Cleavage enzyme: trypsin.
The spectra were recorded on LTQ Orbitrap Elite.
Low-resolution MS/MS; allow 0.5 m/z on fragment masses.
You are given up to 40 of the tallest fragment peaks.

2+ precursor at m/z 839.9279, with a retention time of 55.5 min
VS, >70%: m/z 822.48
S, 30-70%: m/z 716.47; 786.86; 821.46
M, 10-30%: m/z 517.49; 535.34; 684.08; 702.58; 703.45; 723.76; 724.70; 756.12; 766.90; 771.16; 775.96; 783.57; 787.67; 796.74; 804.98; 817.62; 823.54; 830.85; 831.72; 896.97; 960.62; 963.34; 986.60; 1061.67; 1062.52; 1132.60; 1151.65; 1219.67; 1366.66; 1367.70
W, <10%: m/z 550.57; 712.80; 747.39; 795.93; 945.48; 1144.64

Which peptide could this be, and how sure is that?
PASGFSATEDAQTLRK, 0.99

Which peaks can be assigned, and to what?
517.49 [y4]; 684.08 [y12++]; 716.47 [y6]; 756.12 [y14++]; 830.85 [precursor-H2O++]; 945.48 [b10-H2O]; 960.62 [y8]; 963.34 [b10]; 1061.67 [y9]; 1062.52 [y9 isotope]; 1132.60 [y10]; 1144.64 [b12-H2O]; 1219.67 [y11]; 1366.66 [y12]; 1367.70 [y12 isotope]

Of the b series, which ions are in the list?
b10.